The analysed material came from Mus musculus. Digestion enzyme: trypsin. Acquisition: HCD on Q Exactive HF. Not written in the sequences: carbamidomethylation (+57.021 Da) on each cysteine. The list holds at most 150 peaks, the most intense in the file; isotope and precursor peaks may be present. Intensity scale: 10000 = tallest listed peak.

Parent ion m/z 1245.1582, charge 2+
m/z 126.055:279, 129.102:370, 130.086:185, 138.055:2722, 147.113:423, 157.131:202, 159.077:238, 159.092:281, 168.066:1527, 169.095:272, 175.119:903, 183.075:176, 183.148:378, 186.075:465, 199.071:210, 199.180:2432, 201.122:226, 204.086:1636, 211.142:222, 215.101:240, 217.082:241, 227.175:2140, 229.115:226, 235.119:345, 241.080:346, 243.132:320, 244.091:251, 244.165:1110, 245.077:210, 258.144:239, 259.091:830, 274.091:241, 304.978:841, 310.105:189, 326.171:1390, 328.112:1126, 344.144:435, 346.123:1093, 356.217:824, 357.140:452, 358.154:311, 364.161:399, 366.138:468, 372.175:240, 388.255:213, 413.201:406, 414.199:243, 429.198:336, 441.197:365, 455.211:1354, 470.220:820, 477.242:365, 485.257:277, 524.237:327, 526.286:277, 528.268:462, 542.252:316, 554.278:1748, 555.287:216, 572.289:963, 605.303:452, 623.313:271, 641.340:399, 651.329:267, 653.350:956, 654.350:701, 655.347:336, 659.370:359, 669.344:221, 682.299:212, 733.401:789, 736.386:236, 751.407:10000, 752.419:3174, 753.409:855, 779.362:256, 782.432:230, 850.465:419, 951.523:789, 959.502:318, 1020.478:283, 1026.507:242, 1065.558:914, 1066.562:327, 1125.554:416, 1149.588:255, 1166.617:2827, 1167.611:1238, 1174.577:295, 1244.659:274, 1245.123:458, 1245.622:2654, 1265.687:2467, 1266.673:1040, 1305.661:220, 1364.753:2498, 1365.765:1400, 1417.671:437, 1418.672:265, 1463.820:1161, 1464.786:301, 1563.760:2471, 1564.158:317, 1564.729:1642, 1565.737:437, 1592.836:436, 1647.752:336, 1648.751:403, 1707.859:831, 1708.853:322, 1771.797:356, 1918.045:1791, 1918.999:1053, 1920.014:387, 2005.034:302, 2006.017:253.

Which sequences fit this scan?
LIEESPIDEVVVTNTVPHELQK - 99%

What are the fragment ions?
m/z 751.407: y6
m/z 1166.617: y10
m/z 1364.753: y12
m/z 1265.687: y11
m/z 199.180: a2
m/z 227.175: b2
m/z 1918.045: y17
m/z 554.278: b5-18
m/z 1365.765: y12 isotope
m/z 326.171: internal PID
m/z 455.211: internal PIDE
m/z 1167.611: y10 isotope
m/z 1463.820: y13
m/z 328.112: internal EES-18
m/z 346.123: internal EES
m/z 572.289: b5
m/z 653.350: internal PIDEVV
m/z 1065.558: y9
m/z 1707.859: y15
m/z 259.091: internal EE
m/z 356.217: b3
m/z 951.523: y8
m/z 733.401: y6-18
m/z 654.350: internal PIDEVV isotope
m/z 605.303: internal PHELQ
m/z 1592.836: y14
m/z 344.144: internal DEV
m/z 147.113: y1
m/z 850.465: y7
m/z 1125.554: b10
m/z 413.201: internal SPID
m/z 364.161: internal PHE
m/z 183.148: internal PI-28
m/z 129.102: y1-18
m/z 477.242: internal PHEL
m/z 241.080: internal EE-18
m/z 235.119: internal PH
m/z 1066.562: y9 isotope
m/z 1708.853: y15 isotope
m/z 243.132: internal IE
m/z 959.502: y17^2+
m/z 2005.034: y18
m/z 485.257: b4
m/z 651.329: b6-18
m/z 1149.588: y10-17
m/z 1026.507: b9
m/z 217.082: internal ES
m/z 372.175: internal IEE
m/z 258.144: y2-17
m/z 782.432: b7
m/z 201.122: internal VT
m/z 229.115: internal ID
m/z 211.142: internal PI
m/z 669.344: b6
m/z 388.255: y3
m/z 199.071: internal ES-18
m/z 245.077: internal DE
m/z 130.086: y1-17

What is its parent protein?
Phosphoribosyl pyrophosphate synthase-associated protein 1 (Prpsap1, Q9D0M1), residues 296 to 317.

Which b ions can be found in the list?
b2, b3, b4, b5, b6, b7, b9 and b10.

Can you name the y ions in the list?
y1, y3, y6, y7, y8, y9, y10, y11, y12, y13, y14, y15, y17 and y18.

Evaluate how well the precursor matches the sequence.
Error -1.7 ppm vs. calculated m/z 1245.1603.